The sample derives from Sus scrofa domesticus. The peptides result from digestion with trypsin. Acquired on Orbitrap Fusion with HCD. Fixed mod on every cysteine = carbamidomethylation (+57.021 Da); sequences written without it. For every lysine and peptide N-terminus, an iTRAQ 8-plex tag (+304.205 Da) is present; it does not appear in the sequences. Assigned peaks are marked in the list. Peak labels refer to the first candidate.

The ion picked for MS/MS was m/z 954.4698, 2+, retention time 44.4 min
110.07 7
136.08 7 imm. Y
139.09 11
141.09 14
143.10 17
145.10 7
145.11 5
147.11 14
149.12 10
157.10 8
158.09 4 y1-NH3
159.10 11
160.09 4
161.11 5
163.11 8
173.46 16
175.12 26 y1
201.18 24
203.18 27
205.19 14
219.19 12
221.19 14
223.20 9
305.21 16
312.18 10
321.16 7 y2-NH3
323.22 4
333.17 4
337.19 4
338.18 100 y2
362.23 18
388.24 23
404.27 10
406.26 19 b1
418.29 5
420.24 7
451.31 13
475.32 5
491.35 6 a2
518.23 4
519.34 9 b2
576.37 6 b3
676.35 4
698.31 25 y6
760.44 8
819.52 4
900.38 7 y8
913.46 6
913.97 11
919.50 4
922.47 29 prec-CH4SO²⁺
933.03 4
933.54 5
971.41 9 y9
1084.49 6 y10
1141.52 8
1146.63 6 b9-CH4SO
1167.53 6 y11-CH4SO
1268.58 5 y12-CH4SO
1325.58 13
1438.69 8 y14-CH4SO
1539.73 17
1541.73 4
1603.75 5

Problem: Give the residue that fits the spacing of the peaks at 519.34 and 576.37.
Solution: It works out to 57.03, which fits glycine (G) (residue mass 57.02).

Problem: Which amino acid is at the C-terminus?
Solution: Arginine [R].

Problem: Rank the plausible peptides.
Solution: TLGTM(ox)IASDTSGDYR [99%]

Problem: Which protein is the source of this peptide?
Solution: Annexin (ANXA7, A0A8D1H0T0), residues 543 to 557.

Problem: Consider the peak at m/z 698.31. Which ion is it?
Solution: The signal at m/z 698.31 is annotated y6: the last 6 residues (TSGDYR), charge 1+.

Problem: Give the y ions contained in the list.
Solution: y1, y2, y6, y8, y9 and y10.